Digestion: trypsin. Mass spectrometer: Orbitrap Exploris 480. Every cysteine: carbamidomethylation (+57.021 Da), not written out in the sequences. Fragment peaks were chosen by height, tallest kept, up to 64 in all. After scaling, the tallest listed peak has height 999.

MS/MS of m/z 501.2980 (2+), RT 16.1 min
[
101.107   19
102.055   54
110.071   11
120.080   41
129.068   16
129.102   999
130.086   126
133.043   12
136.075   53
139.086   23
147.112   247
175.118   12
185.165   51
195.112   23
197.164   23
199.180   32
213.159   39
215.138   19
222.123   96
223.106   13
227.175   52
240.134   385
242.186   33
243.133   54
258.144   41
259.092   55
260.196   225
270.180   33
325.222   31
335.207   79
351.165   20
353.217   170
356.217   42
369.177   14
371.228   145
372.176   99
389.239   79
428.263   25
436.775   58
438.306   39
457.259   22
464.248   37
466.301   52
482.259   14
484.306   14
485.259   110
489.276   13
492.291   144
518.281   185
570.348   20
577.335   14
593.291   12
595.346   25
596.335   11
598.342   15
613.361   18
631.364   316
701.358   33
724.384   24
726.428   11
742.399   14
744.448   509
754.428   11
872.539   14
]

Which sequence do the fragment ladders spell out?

Precursor neutral mass is 1000.581 Da (m/z 501.2980, charge state 2+).

From the C-terminus, the y series, with water plus one proton (19.018) as its origin:
y1 147.112: +128.094 = K
y2 260.196: +113.084 = L/I
y3 389.239: +129.043 = E
y4 518.281: +129.042 = E
y5 631.364: +113.083 = L/I
y6 744.448: +113.084 = L/I
y7 872.539: +128.091 = K
MH+ exceeds the last y ion by 129.05, corresponding to E

From a start of one proton (1.007), the b ions read from the N-terminal end:
b2 258.144: +257.137 = tentatively E + K, or R + T, order unknown
b3 371.228: +113.084 = L/I
b4 484.306: +113.078 = L/I
b6 742.399: +258.093 = a mass that would fit E + E
What remains between the final b ion and the whole peptide (MH+, less water)? 241.18 = tentatively K + L/I, order unknown

Assigned peptide EKLLEELK, theoretical mass 1000.580 Da. These steps cannot tell L from I.

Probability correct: 99%
Annotated peaks: 101.107 immonium K, 102.055 a(1), 129.102 y(1)-H2O, 130.086 y(1)-NH3, 147.112 y(1), 199.180 internal LL-CO, 215.138 internal LE-CO, 227.175 internal LL, 240.134 b(2)-H2O, 242.186 y(2)-H2O, 243.133 internal LE, 258.144 b(2), 259.092 internal EE, 260.196 y(2), 353.217 b(3)-H2O, 356.217 internal LLE, 371.228 b(3), 372.176 internal LEE, 389.239 y(3), 428.263 y(7)-NH3^2+, 436.775 y(7)^2+, 466.301 b(4)-H2O, 484.306 b(4), 485.259 internal LLEE, 492.291 prec-H2O^2+, 518.281 y(4), 595.346 b(5)-H2O, 631.364 y(5), 724.384 b(6)-H2O, 742.399 b(6), 744.448 y(6), 872.539 y(7)